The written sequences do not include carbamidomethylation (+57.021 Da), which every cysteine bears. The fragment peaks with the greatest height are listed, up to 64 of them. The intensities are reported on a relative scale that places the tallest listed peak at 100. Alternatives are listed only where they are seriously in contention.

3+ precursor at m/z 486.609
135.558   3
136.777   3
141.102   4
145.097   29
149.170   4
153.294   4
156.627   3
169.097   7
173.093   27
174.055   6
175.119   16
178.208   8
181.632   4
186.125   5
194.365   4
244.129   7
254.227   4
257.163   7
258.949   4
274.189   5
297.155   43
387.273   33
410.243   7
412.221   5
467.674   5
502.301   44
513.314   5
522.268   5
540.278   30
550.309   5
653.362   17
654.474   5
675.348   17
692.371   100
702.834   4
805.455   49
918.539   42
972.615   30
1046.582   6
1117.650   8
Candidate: TAAPAQLLW(kyn)DIVR
Certainty: probable
Modifications: oxidation to kynurenine on W9; Molecular formula: C66H108N18O19; Matched intensity: 83%; Bonds covered: 11 of 12; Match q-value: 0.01; Organism: Trichoplusia ni; Measured neutral mass: 1456.805 Da; Residues whose order the peaks leave open: T1-A2
Annotated peaks: 692.371 [y5], 805.455 [y6], 502.301 [y4], 297.155 [PAQ internal], 918.539 [y7], 387.273 [y3], 540.278 [b6], 145.097 [a2], 173.093 [b2], 675.348 [y5-NH3], 653.362 [b7], 175.119 [y1], 1117.650 [y9], 410.243 [PAQL internal], 244.129 [b3], 169.097 [AP internal], 257.163 [y2-NH3], 1046.582 [y8], 274.189 [y2], 522.268 [b6-H2O], 412.221 [b5], 550.309 [y9-H2O^2+], 141.102 [AP-CO internal]

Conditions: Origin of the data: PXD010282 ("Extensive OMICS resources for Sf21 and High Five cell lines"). Organisms in this study: Spodoptera frugiperda and Trichoplusia ni. Sample details: strain: High Five; material: cells; extract: tryptic peptides, high pH reversed-phase prefractionated; method: MaxQuant Andromeda peak list, HCD FTMS. The digest was prepared with trypsin. Where isotope peaks gave a fragment's charge, it was converted to its singly charged m/z.